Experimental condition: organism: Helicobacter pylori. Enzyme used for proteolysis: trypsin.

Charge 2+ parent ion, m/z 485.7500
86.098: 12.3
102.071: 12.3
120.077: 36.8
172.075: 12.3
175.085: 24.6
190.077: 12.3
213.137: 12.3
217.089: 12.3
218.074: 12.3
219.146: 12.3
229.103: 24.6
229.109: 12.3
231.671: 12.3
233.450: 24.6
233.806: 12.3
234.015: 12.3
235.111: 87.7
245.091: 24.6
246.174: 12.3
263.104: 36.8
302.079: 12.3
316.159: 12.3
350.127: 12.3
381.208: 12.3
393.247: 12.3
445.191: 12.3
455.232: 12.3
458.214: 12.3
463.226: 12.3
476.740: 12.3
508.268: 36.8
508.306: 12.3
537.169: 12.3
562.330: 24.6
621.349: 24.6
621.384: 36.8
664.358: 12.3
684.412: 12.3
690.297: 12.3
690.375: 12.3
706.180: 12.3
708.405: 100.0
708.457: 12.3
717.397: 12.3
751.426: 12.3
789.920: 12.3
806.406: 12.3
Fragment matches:
393.247 y3 +FVK
508.268 y4 +D
621.349 y5 +L
708.405 y6 +S
263.104 b2 +DF
463.226 b4 +SL
690.375 y6-H2O
245.091 b2-H2O
235.111 a2
476.740 parent-H2O++
86.098 imm(L/I)
Peptide: DFSLDFVK
Estimated confidence: 0.85
Other contenders: something else, probability 0.15
Modifications: none
Molecular formula: C46H67N9O14
Calculated monoisotopic mass: 969.4807 Da
Error: +4.8 ppm
Matched intensity: 41%
Bond coverage: 4 of 7
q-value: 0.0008
Protein: Elongation factor Ts (tsf, P55975)
Taxon: Helicobacter pylori
Neutral mass: 969.485 Da
Residues whose order the peaks leave open: D1-F2, F6-K8